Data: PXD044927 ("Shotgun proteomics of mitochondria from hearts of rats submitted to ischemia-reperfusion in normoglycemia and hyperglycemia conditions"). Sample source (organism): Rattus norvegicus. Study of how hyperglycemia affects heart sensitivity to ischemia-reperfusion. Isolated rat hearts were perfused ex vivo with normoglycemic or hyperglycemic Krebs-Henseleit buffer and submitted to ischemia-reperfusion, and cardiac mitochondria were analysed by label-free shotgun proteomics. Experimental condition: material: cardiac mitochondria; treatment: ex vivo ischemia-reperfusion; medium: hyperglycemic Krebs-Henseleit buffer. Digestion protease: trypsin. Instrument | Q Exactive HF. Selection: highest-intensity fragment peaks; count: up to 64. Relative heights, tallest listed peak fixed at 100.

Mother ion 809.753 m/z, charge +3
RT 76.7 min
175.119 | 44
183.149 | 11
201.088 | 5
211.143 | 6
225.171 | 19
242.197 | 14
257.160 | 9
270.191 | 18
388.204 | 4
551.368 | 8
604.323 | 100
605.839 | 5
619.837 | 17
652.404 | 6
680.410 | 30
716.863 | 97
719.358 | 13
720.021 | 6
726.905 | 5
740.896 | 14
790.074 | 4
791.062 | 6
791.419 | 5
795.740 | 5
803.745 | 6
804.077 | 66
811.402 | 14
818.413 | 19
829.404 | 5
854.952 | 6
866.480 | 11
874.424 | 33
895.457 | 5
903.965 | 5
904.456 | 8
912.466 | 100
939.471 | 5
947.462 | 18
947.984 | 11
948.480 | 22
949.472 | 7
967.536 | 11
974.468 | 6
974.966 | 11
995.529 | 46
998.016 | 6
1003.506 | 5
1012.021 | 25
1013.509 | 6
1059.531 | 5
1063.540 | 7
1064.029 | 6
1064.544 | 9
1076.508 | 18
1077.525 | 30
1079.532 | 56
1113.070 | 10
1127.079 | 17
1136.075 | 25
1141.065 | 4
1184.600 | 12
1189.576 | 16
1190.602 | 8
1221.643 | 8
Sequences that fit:
  RIPLAEWESRIEEVDAQMVR (very strong, 99%)
Share of listed intensity explained: 86% | Backbone bonds with an ion: 17 of 19 | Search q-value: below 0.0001 | Protein match: Cytochrome b-c1 complex subunit 1, mitochondrial (Uqcrc1, Q68FY0) | Location: 423-442 | Protein's organism: Rattus norvegicus | Observed mass: 2426.237 Da | Order not shown by the fragments: P3-L4, S9-R10
Peak annotations:
175.119 | 44 y1+
183.149 | 11 internal IP-CO
201.088 | 5 internal AE
211.143 | 6 internal IP
225.171 | 19 ?
242.197 | 14 a2+
257.160 | 9 y2-NH3+
270.191 | 18 b2+
388.204 | 4 y3-NH3+
551.368 | 8 b5+
604.323 | 100 y5+
605.839 | 5 ?
619.837 | 17 b10++
652.404 | 6 ?
680.410 | 30 b6+
716.863 | 97 y12++
719.358 | 13 y6+
720.021 | 6 y18+++
726.905 | 5 ?
740.896 | 14 b12++
790.074 | 4 ?
791.062 | 6 ?
791.419 | 5 ?
795.740 | 5 ?
803.745 | 6 precursor-H2O+++
804.077 | 66 precursor-NH3+++
811.402 | 14 ?
818.413 | 19 y7+
829.404 | 5 ?
854.952 | 6 b14++
866.480 | 11 b7+
874.424 | 33 y14++
895.457 | 5 ?
903.965 | 5 b15-NH3++
904.456 | 8 ?
912.466 | 100 b15++
939.471 | 5 b16-NH3++
947.462 | 18 y8+
947.984 | 11 b16++
948.480 | 22 b16++ M+1
949.472 | 7 ?
967.536 | 11 a8+
974.468 | 6 y16++
974.966 | 11 y16++ M+1
995.529 | 46 b8+
998.016 | 6 ?
1003.506 | 5 b17-NH3++
1012.021 | 25 b17++
1013.509 | 6 ?
1059.531 | 5 ?
1063.540 | 7 ?
1064.029 | 6 ?
1064.544 | 9 b9-H2O+
1076.508 | 18 y9+
1077.525 | 30 b18++
1079.532 | 56 y18++
1113.070 | 10 ?
1127.079 | 17 b19++
1136.075 | 25 y19++
1141.065 | 4 ?
1184.600 | 12 ?
1189.576 | 16 y10+
1190.602 | 8 ?
1221.643 | 8 b10-NH3+